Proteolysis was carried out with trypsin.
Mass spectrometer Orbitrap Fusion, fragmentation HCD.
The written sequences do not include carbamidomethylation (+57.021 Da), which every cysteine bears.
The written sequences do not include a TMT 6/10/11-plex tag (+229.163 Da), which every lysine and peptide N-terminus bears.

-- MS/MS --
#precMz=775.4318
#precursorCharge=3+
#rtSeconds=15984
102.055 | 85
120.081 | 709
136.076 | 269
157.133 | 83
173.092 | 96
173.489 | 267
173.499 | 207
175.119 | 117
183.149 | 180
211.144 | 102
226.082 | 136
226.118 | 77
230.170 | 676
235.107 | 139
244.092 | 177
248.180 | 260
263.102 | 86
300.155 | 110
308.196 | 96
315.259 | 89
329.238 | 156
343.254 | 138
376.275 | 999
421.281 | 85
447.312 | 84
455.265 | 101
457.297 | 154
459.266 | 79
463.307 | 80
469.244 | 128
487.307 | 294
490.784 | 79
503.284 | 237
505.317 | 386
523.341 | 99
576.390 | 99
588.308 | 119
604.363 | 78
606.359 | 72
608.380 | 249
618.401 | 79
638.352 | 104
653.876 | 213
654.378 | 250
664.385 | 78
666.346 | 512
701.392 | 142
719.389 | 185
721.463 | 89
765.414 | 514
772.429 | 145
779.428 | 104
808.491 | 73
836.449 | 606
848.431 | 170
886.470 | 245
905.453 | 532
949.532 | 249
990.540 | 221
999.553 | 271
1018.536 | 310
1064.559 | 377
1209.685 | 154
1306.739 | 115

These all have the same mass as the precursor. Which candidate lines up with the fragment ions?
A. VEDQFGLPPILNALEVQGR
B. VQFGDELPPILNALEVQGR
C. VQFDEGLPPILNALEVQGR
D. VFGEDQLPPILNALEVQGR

Answer: C

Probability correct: 0.99
Fragment annotation:
| m/z | ion |
|---|---|
| 102.055 | immonium E |
| 120.081 | immonium F |
| 175.119 | y1 |
| 230.170 | intact tag |
| 300.155 | internal EGL |
| 308.196 | internal LPP |
| 329.238 | b1 |
| 421.281 | internal LPPI |
| 457.297 | b2 |
| 459.266 | y4 |
| 588.308 | y5 |
| 604.363 | b3 |
| 606.359 | internal PPILNA |
| 653.876 | y12^2+ |
| 654.378 | y12^2+ isotope |
| 701.392 | y6 |
| 719.389 | b4 |
| 772.429 | y7 |
| 848.431 | b5 |
| 886.470 | y8 |
| 905.453 | b6 |
| 990.540 | a7 |
| 999.553 | y9 |
| 1018.536 | b7 |
| 1209.685 | y11 |
| 1306.739 | y12 |